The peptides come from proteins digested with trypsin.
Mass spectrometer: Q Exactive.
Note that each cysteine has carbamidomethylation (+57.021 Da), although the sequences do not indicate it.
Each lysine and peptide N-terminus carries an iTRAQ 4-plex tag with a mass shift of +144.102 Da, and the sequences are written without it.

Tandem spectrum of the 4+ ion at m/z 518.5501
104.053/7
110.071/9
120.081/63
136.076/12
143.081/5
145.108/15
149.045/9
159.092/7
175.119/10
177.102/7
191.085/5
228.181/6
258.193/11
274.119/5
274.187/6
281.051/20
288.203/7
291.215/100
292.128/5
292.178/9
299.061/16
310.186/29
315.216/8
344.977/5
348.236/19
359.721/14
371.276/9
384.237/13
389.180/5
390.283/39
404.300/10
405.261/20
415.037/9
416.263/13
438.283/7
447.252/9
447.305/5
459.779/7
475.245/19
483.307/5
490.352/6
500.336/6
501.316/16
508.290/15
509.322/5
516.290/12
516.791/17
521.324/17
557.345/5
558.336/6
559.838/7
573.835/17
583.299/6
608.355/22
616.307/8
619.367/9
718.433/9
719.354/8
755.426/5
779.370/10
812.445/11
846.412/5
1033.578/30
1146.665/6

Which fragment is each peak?
291.215 [y1+] | 390.283 [y2+] | 521.324 [y3+] | 608.355 [y4+] | 755.426 [y5+] | 812.445 [y6+] | 619.367 [b3+] | 310.186 [b3++] | 718.433 [b4+] | 359.721 [b4++] | 416.263 [b5++] | 459.779 [b6++] | 1033.578 [b7+] | 1146.665 [b8+] | 573.835 [b8++] | 274.187 [y1-NH3+] | 508.290 [b7-H2O++] | 274.119 [int(GFS-H2O)] | 292.128 [int(GFS)] | 104.053 [immonium M] | 120.081 [immonium F] | 145.108 [tag ion]

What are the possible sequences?
KSDVISDIIGFSMVK
Confidence in the match: 99%

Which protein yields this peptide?
Fibrous sheath-interacting protein 2 (Fsip2, A2ARZ3), residues 6371 to 6385.

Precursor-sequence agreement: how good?
The theoretical m/z is 518.5513, which gives an error of -2.3 ppm.